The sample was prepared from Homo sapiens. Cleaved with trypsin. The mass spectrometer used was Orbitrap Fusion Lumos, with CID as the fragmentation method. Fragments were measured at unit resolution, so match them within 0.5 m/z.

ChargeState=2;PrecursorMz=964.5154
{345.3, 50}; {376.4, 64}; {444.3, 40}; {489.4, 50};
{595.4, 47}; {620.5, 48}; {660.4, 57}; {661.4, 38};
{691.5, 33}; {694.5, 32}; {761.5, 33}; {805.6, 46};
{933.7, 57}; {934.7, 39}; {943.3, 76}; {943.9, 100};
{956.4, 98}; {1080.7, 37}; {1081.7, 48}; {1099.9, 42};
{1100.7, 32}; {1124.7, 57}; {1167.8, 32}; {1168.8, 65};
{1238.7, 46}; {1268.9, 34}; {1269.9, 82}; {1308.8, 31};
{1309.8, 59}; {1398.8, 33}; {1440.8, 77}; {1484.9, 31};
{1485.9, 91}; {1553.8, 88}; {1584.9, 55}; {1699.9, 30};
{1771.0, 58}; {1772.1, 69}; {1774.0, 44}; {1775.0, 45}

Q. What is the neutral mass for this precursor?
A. Evaluating 2 × (m/z − 1.00728) gives 1927.016 Da.

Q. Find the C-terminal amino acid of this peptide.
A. K = lysine.

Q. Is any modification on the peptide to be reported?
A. Yes, namely a TMT 6/10/11-plex tag on the N-terminus and a TMT 6/10/11-plex tag on K13.

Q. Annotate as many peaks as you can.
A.
376.4  y1 +K(+229.16)
489.4  y2 +L
620.5  y3 +M
691.5  y4 +A
805.6  y5 +N
933.7  y6 +Q
1080.7  y7 +F
1167.8  y8 +S
1268.9  y9 +T
1484.9  y11 +SE
345.3  b1 +(+229.16)-D
444.3  b2 +V
660.4  b4 +SE
761.5  b5 +T
1308.8  b10
934.7  y6 M+1

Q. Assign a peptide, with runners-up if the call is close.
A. (+229.16)-DVSETSFQNAMLK(+229.16) (confidence 99%)